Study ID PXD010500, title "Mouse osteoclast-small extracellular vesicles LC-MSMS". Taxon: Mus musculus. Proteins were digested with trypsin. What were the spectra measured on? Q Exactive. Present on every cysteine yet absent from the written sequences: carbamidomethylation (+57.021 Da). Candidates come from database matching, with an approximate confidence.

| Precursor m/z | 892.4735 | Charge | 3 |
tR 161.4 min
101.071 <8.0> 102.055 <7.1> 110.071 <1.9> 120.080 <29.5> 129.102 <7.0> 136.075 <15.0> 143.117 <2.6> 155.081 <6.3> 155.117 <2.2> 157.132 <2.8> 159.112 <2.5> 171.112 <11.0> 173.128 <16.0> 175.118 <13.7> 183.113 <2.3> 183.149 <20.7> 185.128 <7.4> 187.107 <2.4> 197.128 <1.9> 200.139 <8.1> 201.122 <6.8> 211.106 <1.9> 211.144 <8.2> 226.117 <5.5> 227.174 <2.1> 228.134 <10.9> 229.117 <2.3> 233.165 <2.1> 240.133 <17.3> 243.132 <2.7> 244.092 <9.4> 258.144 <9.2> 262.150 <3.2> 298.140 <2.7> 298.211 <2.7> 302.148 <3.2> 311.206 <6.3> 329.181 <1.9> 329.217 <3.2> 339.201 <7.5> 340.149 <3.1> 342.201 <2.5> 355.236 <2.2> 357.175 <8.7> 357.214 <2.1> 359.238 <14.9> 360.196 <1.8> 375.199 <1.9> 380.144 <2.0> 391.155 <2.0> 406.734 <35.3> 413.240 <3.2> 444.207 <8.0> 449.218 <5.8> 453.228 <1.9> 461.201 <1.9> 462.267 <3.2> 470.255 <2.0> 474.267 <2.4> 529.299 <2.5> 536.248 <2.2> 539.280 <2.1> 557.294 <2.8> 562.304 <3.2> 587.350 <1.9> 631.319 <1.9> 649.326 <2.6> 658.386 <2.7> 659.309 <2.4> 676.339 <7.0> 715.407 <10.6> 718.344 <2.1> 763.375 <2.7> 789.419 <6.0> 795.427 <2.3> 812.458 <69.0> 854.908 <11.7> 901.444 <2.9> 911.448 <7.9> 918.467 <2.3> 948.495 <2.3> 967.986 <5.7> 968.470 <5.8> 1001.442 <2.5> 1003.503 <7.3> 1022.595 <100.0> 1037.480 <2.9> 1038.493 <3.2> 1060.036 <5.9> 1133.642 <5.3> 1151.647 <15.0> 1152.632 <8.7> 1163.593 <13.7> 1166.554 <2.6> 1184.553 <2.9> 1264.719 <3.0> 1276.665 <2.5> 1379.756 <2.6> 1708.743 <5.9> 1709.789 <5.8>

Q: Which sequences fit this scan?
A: VASVYESPGFFLNLEPIPGALDALR (firm)

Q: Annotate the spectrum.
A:
175.118 → y1
359.238 → y3
474.267 → y4
587.350 → y5
658.386 → y6
715.407 → y7
812.458 → y8
406.734 → y8²⁺
1022.595 → y10
1151.647 → y11
1264.719 → y12
171.112 → b2
258.144 → b3
357.214 → b4
649.326 → b6
1037.480 → b10
1184.553 → b11
795.427 → y8-NH3
1133.642 → y11-H2O
240.133 → b3-H2O
339.201 → b4-H2O
718.344 → b7-H2O
1166.554 → b11-H2O
143.117 → a2
329.217 → a4
155.081 → int(PG)
157.132 → int(AL-CO)
159.112 → int(SV-CO)
183.149 → int(PI-CO)
185.128 → int(AL)
187.107 → int(SV)
200.139 → int(LN-CO)
201.122 → int(LD-CO)
211.144 → int(PI)
226.117 → int(PGA)
228.134 → int(LN)
229.117 → int(LD)
243.132 → int(LE)
302.148 → int(PGF)
357.175 → int(NLE)
375.199 → int(FLN)
380.144 → int(YES)
413.240 → int(LDAL)
449.218 → int(PGFF)
562.304 → int(PGFFL)
676.339 → int(PGFFLN)
102.055 → immonium E
120.080 → immonium F
136.075 → immonium Y